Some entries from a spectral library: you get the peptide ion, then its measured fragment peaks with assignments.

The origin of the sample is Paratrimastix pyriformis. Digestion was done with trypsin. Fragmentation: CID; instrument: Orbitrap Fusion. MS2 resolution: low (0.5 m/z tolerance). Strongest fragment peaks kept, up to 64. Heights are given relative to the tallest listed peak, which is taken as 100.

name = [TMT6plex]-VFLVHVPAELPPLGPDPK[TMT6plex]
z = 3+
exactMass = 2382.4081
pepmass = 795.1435
# Peak m/z,intensity,Annotation
376.31,14,y1
411.30,7,
413.26,9,b5++
461.44,8,
462.81,9,b6++
473.34,37,y2
525.36,100,y8++
577.40,19,
581.88,9,y9++
611.39,24,b9++
653.95,10,
657.87,15,
660.42,6,a4
667.94,89,b10++
677.25,8,
683.13,19,
685.40,16,y4
714.44,11,
716.56,20,b11++
720.88,31,
730.39,26,y12++
732.44,24,
733.57,6,
734.39,9,
742.34,12,y5
743.28,7,y5 M+1
747.68,8,
749.24,8,
752.64,6,
757.85,14,
758.70,29,
768.05,8,
768.81,7,
774.00,17,
777.09,24,
777.79,9,
778.56,7,
782.16,14,
783.41,12,
784.25,7,
816.18,14,
821.39,9,b13++
825.45,10,b5
850.05,37,b14++
855.31,7,
885.98,8,
887.26,7,
897.64,7,
904.47,11,
905.39,6,
924.69,47,b6
930.25,9,
956.26,31,b16++
957.46,7,
977.03,6,
979.62,7,
1021.85,6,b7
1049.67,55,y8
1050.55,17,y8 M+1
1052.72,8,
1059.94,8,
1114.94,9,
1152.12,9,
1335.02,47,b10
Match probability: 99%

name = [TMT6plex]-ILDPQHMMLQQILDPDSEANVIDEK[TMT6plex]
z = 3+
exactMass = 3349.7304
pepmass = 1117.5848
# Peak m/z,intensity,Annotation
343.28,16,b1
503.13,16,
571.21,33,
572.16,11,
598.15,12,
655.48,16,
659.38,14,
674.20,17,
719.00,28,b10++
728.12,10,
730.43,23,
733.45,11,y4
782.95,42,b11++
783.73,25,
796.34,10,
816.85,10,
825.29,10,
826.21,22,
839.56,30,b12++
840.28,21,
844.85,10,
895.90,21,
896.55,25,
945.28,13,
946.62,18,y6
951.52,15,
953.69,100,b14++
954.59,15,
955.25,12,
987.71,23,
1001.61,13,
1005.33,12,
1022.82,14,
1049.53,26,
1059.54,10,b16++
1066.13,10,
1072.88,9,
1073.76,29,
1079.67,10,
1081.48,16,
1082.53,15,
1084.36,12,
1099.79,12,
1105.53,15,
1107.47,9,
1186.84,21,
1189.34,19,
1195.41,14,
1234.90,10,
1310.02,21,b21++
1332.07,9,
1336.10,12,
1348.96,11,
1373.82,11,
1390.66,10,y22++
1391.60,24,
1445.84,79,y11
1446.89,43,y11 M+1
1488.58,9,b24++
1505.92,42,
1560.84,30,y12
1561.88,31,y12 M+1
1634.06,16,
1673.97,19,y13
Match probability: 99%

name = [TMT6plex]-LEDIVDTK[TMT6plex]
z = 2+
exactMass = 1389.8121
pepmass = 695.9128
# Peak m/z,intensity,Annotation
230.30,11,
315.33,4,a1
343.29,9,b1
376.34,7,y1
415.39,2,
433.38,3,
444.32,3,a2
447.41,1,
459.26,2,y2-H2O
472.31,12,b2
473.22,1,b2 M+1
476.22,2,
477.32,100,y2
478.16,8,y2 M+1
489.31,1,
490.72,6,
515.32,2,
586.25,2,
587.27,74,b3
588.39,4,b3 M+1
592.37,16,y3
617.04,4,
618.75,2,
623.96,1,
630.06,4,
633.15,2,
639.50,1,
661.73,2,
664.87,2,
667.85,5,
672.31,1,
673.73,9,
677.91,1,
686.84,14,p-H2O++
700.42,6,b4
716.73,2,
771.36,1,
780.32,2,
781.35,1,
799.64,12,b5
803.95,2,
804.59,46,y5
806.70,1,
816.73,2,
829.52,1,
855.74,2,
901.57,2,
913.63,2,
914.58,94,b6
919.62,14,y6
1015.74,3,b7
1030.74,2,y7-H2O
1033.56,3,
1048.66,13,y7
1105.63,1,
1106.83,2,
1161.70,6,
1215.72,4,
1218.77,1,
1232.77,16,
1233.75,17,
1234.60,2,
1235.72,5,
1236.80,9,
Match probability: 99%